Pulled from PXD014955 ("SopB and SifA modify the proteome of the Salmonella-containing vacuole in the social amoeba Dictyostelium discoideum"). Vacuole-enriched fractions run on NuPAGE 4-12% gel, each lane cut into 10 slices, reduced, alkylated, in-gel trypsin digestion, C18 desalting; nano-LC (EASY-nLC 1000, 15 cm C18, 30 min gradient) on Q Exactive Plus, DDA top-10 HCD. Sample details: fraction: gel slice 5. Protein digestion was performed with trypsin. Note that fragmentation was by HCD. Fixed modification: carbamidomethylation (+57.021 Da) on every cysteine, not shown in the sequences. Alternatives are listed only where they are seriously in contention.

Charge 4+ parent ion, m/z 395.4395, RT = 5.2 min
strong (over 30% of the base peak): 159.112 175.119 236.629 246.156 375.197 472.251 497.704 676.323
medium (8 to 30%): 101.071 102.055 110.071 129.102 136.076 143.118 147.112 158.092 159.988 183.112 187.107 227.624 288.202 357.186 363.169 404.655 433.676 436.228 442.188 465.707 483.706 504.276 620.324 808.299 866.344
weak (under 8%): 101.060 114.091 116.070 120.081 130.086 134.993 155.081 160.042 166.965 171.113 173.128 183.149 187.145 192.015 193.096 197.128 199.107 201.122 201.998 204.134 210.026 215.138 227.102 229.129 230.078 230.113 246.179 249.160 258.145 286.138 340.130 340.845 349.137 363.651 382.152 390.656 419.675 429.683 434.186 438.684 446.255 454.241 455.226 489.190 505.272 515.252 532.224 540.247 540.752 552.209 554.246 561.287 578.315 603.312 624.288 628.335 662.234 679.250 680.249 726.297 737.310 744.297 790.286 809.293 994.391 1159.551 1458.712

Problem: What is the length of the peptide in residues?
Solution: 13 amino acid residues.

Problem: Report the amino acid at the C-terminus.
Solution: The residue is arginine (R).

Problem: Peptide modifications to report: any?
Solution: Yes, the peptide has oxidation on M4.

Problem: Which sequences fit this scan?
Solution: SVEM[Oxidation]HHEQLPEAR [0.99]

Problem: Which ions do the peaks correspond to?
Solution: 101.071 is Imm-Q | 102.055 is Imm-E | 110.071 is Imm-H | 158.092 is y1-NH3 | 159.112 is a2 | 175.119 is y1 | 187.107 is b2 | 199.107 is internal PE-CO | 227.102 is internal PE | 227.624 is y4-H2O 2+ | 229.129 is y2-NH3 | 236.629 is y4 2+ | 246.156 is y2 | 357.186 is y3-H2O | 375.197 is y3 | 433.676 is b7 2+ | 454.241 is y4-H2O | 455.226 is y4-NH3 | 472.251 is y4 | 489.190 is b8-NH3 2+ | 497.704 is b8 2+ | 532.224 is internal HHEQ | 554.246 is b9 2+ | 866.344 is b7

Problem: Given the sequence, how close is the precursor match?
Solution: The error is +2.1 ppm, given a calculated m/z of 395.4387.

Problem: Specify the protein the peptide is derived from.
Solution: Elongation factor 1-alpha (eef1a1, P0CT31, Dictyostelium discoideum), residues 279 to 291; the same sequence is also encoded elsewhere (other genes: 1).

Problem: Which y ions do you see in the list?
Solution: y1, y2, y3 and y4.